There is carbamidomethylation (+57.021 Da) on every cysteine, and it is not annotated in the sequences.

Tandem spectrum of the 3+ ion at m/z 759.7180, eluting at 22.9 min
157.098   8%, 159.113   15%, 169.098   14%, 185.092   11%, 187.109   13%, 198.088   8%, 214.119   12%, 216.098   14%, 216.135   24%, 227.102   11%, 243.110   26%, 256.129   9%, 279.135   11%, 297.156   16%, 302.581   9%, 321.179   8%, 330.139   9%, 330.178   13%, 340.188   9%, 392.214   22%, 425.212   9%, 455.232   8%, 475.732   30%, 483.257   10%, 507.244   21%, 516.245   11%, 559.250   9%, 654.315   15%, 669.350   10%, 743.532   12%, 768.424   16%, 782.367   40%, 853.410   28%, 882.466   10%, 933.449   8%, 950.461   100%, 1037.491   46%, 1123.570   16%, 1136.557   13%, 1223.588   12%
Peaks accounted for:
mz,ion
321.179,y3
392.214,y4
507.244,y5
654.315,y6
782.367,y8
853.410,y9
950.461,y10
475.732,y10^2
1037.491,y11
1136.557,y12
1223.588,y13
216.135,b2
330.178,b3
214.119,b4^2
669.350,b6
768.424,b7
882.466,b8
483.257,b9-H2O^2
1123.570,b11-H2O
157.098,internal SP-CO
159.113,internal SV-CO
169.098,internal PA
185.092,internal SP
187.109,internal SV
198.088,internal NT-H2O
216.098,internal NT
227.102,internal PE
256.129,internal SPA
297.156,internal PAGA
340.188,internal PEI
559.250,internal PAGAFD
Best hit: SKNPEIVNTASVSPAGAFDASSK [99%]
Mods: none
Calculated monoisotopic mass: 2276.1285 Da
Intensity explained: 85%
Backbone bonds with an ion: 16 of 22
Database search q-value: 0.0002
Protein match: Eukaryotic porin protein (BN1205_049600, B9Q0Q9)

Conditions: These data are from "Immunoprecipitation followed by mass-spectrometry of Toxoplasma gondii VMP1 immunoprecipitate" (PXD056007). The sample was sourced from Toxoplasma gondii RH. The sample: strain: RH TIR1; material: tachyzoites grown in human foreskin fibroblasts; genotype: VMP1 auxin-inducible degron, HA-tagged; treatment: no auxin (IAA); time: 48 h post-infection; extract: anti-HA immunoprecipitate. enzyme=trypsin. Recorded with HCD fragmentation (instrument: Q Exactive HF).